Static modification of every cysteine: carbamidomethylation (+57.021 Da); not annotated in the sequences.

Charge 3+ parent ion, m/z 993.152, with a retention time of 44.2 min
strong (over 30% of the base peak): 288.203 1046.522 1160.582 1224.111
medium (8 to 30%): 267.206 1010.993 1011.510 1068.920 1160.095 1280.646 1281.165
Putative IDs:
1. GCAELGANIALTYSSRPQGGEKNAEDLR (0.60)
2. another sequence or form (0.40)
Marked peaks: y23++ 1224.111, y2 288.203, y19++ 1046.522, y18++ 1010.993, y21++ 1160.095, y24++ 1280.646

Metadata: Species: Aspergillus brasiliensis CBS 101740. Protease for the digest: trypsin. Run on Q Exactive HF.